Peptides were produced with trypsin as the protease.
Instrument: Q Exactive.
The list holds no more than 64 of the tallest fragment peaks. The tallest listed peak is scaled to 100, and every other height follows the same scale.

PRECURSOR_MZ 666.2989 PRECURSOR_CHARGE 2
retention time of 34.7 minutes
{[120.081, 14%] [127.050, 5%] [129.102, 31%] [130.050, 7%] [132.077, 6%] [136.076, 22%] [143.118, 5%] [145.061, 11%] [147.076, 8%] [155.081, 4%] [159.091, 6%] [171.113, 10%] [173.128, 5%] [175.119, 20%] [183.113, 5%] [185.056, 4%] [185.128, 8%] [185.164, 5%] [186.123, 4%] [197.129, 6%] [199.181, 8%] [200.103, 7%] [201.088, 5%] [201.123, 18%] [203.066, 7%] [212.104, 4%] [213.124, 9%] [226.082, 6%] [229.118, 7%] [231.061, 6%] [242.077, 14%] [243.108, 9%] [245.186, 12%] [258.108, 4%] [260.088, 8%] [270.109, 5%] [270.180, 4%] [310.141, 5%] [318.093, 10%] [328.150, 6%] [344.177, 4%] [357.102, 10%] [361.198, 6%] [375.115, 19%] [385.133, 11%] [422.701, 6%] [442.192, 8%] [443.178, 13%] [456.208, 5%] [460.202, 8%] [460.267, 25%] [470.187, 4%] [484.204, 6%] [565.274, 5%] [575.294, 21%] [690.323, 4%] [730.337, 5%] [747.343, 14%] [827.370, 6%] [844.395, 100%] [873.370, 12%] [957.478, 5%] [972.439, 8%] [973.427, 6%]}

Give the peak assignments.
175.119 = y1 +R, 361.198 = y2 +W, 460.267 = y3 +V, 575.294 = y4 +D, 690.323 = y5 +D, 747.343 = y6 +G, 844.395 = y7 +P, 422.701 = y7²⁺, 957.478 = y8 +L, 145.061 = b2 +GS, 260.088 = b3 +D, 375.115 = b4 +D, 827.370 = y7-NH3, 127.050 = b2-H2O, 242.077 = b3-H2O, 357.102 = b4-H2O, 470.187 = b5-H2O, 155.081 = internal-PG, 185.056 = internal-SD-H2O, 201.123 = internal-DL-CO, 203.066 = internal-SD, 229.118 = internal-DL, 231.061 = internal-DD, 270.109 = internal-PGD, 318.093 = internal-SDD, 385.133 = internal-PGDD, 484.204 = internal-PGDDV, 159.091 = imm. W

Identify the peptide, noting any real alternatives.
GSDDLPGDDVWR (firm, 99%)

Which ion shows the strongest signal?
For m/z 844.395, the assignment is y7: the last 7 residues (PGDDVWR), charge 1+.

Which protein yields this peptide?
Alanine--tRNA ligase (ALA1, A0A177DPC1, Alternaria alternata), residues 413 to 424.